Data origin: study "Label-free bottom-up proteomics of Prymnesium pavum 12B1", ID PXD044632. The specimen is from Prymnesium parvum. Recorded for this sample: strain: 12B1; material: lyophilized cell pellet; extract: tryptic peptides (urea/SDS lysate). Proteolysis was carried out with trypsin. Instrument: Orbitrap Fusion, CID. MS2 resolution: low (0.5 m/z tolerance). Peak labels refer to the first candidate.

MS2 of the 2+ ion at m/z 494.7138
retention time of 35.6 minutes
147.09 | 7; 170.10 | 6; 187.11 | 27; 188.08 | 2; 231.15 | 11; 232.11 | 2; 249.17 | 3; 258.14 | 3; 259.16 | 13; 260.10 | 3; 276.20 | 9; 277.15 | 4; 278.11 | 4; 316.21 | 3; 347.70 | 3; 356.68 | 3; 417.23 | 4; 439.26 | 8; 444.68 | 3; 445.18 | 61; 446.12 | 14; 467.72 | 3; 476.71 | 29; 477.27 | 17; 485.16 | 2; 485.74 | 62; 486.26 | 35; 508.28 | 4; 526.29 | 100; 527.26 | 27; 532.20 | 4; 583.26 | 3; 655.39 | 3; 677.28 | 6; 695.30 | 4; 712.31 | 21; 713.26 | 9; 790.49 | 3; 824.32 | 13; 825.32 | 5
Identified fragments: y4 at 526.29; prec-H2O++ at 485.74; b4-H2O at 445.18; y4 M+1 at 527.26; y6 at 712.31; b4-H2O M+1 at 446.12; b7-H2O at 824.32; b2-H2O or y2-NH3 at 259.16; y2 at 276.20; y3 at 439.26; y1 at 147.09; b5-H2O at 532.20; y4-H2O at 508.28; b2 at 277.15; y5 at 655.39; b3-H2O at 316.21; a2 at 249.17; y6++ at 356.68; y2-H2O at 258.14
Rank 1: EFGESYEK
Reliability: confident, 99%
Other possibilities: -
PTMs: none | Formula: C44H61N9O17 | Monoisotopic mass: 987.4185 Da | Share of listed intensity explained: 67% | Cleavages seen: 6 of 7 | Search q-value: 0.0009 | Observed mass: 987.413 Da | Order taken from the database: E1-F2